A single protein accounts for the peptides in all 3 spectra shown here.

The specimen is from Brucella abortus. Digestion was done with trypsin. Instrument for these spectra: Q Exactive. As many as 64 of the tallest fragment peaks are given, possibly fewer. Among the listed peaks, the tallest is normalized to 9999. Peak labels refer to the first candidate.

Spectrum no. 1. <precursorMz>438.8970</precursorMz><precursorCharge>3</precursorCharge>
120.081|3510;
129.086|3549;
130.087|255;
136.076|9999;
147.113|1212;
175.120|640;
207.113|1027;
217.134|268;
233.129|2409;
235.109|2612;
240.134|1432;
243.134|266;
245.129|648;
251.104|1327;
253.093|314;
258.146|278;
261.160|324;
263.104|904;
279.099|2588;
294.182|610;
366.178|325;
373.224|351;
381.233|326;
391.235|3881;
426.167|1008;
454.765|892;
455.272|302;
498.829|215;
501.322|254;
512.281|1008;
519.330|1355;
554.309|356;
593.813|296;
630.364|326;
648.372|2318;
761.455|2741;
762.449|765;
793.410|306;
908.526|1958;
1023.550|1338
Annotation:
ion	m/z
y1	147.113
y2	294.182
y3	391.235
y4	519.330
y5	648.372
y6	761.455
y6++	381.233
y7	908.526
y7++	454.765
y8	1023.550
y8++	512.281
y9++	593.813
y1-NH3	130.087
y3-H2O	373.224
y4-H2O	501.322
y5-H2O	630.364
int. AY-CO	207.113
int. PF-CO	217.134
int. AY	235.109
int. EK-H2O	240.134
int. IE	243.134
int. PF	245.129
int. YD-CO	251.104
int. EK	258.146
int. FI	261.160
int. DF	263.104
int. YD	279.099
int. YDF	426.167
imm(F)	120.081
imm(Y)	136.076
Best candidate: GAYDFIEKPFK
Probability correct: 99%

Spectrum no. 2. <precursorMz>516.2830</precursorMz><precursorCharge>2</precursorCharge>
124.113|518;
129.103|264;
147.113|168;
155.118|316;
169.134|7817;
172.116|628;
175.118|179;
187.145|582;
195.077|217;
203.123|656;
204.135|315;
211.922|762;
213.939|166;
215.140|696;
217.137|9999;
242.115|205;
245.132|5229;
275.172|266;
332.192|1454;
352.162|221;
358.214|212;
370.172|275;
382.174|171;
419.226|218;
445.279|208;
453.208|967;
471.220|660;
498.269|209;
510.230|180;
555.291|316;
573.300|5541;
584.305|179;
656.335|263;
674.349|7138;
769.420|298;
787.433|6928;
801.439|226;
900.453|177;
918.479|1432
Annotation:
ion	m/z
y1	147.113
y2	204.135
y3	275.172
y4	332.192
y5	419.226
y7	573.300
y8	674.349
y9	787.433
y10	918.479
b2	245.132
b3	358.214
y1-H2O	129.103
y7-H2O	555.291
y8-H2O	656.335
y9-H2O	769.420
a2	217.137
int. IT-CO	187.145
int. IT	215.140
int. GPS	242.115
int. PSGAG	370.172
Best candidate: IMITGPSGAGK
Probability correct: 99%

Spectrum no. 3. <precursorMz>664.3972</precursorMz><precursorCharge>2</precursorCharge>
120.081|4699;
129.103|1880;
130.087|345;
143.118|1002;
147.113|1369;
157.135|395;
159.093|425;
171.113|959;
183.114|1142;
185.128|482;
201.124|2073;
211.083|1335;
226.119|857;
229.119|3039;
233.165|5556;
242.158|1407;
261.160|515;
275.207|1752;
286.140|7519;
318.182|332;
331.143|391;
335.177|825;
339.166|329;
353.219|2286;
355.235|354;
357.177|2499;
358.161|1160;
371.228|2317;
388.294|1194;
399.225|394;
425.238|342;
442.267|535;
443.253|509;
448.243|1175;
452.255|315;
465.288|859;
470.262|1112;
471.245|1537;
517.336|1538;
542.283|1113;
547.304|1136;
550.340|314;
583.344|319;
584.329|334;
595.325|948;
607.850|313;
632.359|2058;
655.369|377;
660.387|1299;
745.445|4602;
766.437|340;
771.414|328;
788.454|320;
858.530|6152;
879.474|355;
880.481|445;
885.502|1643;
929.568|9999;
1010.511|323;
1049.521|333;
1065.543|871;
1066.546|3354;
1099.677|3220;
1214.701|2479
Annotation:
ion	m/z
y1	147.113
y2	275.207
y3	388.294
y4	517.336
y5	632.359
y6	745.445
y7	858.530
y8	929.568
y8++	465.288
y10	1099.677
y10++	550.340
y11	1214.701
y11++	607.850
b2	229.119
b3	286.140
b4	399.225
b5	470.262
b6	583.344
y1-H2O	129.103
y1-NH3	130.087
b5-H2O	452.255
a2	201.124
a4	371.228
a5	442.267
int. GL-CO	143.118
int. LA-CO	157.135
int. GL	171.113
int. LA	185.128
int. GLAL	355.235
int. DGLA	357.177
int. LDE	358.161
int. LLDE	471.245
Best candidate: LDGLALLDEIKK
Probability correct: 99%
Probably mixed in: FIGENGIFIGMK, charge 2, m/z 663.35; its peaks: b2 261.160, b3 318.182, y3 335.177, y5 595.325, y8 879.474, y10 1065.543

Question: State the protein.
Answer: NtrX, nitrogen regulation protein NtrX (ntrX, Q57D23).

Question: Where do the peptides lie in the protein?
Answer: LDGLALLDEIKK (61-72), GAYDFIEKPFK (98-108), IMITGPSGAGK (166-176).

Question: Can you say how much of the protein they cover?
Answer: 34 of its 453 residues (8%).